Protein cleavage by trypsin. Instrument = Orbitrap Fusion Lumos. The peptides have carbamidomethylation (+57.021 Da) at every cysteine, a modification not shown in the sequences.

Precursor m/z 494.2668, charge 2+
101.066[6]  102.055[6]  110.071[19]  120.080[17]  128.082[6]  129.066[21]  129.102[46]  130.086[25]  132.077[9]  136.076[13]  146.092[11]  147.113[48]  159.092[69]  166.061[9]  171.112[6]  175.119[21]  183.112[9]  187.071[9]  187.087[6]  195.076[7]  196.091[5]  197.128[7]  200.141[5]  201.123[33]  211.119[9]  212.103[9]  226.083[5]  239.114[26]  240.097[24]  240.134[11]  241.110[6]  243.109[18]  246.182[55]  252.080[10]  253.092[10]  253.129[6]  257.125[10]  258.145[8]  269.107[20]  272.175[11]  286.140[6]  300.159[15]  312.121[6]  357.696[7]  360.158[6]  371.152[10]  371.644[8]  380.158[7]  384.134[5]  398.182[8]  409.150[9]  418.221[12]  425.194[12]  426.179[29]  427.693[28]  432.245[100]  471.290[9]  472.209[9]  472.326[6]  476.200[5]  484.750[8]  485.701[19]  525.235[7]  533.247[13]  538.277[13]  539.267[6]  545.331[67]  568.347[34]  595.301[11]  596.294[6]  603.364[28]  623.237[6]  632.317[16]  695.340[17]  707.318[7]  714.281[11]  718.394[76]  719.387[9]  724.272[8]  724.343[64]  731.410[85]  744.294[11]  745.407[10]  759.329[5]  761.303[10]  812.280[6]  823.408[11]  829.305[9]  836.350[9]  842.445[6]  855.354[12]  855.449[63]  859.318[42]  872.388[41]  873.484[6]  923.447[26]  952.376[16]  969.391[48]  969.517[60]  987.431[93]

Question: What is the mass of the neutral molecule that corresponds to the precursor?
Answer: 986.519 Da, where the mass equals 2 times (m/z − 1.00728).

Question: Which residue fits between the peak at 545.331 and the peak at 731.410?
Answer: The gap is 186.079, which matches tryptophan (W), residue mass 186.079.

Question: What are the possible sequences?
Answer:
1. QQWLGEVK [very high]

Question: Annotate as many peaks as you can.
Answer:
immonium E 102.055
y1-H2O+ 129.102
y1-NH3+ 130.086
y1+ 147.113
immonium W 159.092
b2-H2O+ 239.114
b2-NH3+ 240.097
y2+ 246.182
b2+ 257.125
internal GEV 286.140
internal LGE 300.159
y6-NH3++ 357.696
b3-H2O+ 425.194
b3-NH3+ 426.179
y4+ 432.245
b4-H2O+ 538.277
b4-NH3+ 539.267
y5+ 545.331
b5-H2O+ 595.301
b6-H2O+ 724.343
y6+ 731.410
b7-H2O+ 823.408
y7-NH3+ 842.445

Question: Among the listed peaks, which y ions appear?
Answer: y1, y2, y4, y5 and y6.

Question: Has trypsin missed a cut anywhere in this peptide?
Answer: None present.